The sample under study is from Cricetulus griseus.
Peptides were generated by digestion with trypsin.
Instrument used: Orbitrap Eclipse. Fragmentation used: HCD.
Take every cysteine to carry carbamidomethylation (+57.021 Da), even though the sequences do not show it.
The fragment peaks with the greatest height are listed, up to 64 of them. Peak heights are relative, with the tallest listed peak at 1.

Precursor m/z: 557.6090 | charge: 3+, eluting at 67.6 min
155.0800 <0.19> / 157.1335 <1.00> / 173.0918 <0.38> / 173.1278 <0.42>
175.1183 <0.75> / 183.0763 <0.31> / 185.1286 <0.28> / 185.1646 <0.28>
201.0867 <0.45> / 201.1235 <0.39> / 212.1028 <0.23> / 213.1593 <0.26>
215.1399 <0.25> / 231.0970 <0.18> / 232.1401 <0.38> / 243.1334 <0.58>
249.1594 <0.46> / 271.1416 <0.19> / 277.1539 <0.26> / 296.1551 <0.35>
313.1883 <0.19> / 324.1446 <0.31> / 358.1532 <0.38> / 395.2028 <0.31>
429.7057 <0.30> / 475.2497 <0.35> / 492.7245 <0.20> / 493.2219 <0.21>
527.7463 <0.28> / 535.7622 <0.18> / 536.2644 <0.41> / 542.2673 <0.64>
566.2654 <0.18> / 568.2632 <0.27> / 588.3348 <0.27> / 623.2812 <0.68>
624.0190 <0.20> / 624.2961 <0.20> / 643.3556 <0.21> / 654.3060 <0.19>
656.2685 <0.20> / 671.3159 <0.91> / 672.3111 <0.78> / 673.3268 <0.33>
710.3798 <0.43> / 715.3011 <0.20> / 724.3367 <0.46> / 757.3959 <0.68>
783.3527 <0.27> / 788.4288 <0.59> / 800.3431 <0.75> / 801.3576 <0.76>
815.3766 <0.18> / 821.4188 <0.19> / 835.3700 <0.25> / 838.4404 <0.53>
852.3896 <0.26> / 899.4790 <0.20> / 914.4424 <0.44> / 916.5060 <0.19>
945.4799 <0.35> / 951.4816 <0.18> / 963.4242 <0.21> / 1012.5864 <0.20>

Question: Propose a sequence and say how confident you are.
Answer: AIQTYLEQTGNNYR
Conf.: secure
Other candidates: none close

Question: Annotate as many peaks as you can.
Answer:
157.1335 a2
671.3159 y11-17^2
175.1183 y1
623.2812 y5
724.3367 y6
296.1551 b3-17
185.1286 b2
852.3896 y7
835.3700 y7-17
963.4242 y8-18
313.1883 b3
566.2654 y4

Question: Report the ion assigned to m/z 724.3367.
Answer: The ion observed at m/z 724.3367 is y6. It represents the last 6 residues (TGNNYR), charge 1+.

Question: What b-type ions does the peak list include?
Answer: b2 and b3.

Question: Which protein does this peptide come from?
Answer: Poly [ADP-ribose] polymerase (Parp3, G3H896), residues 332 to 345 (not unique: other genes encoding it, 1).

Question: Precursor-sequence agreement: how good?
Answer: Theoretical m/z 557.6093; mass error -0.5 ppm.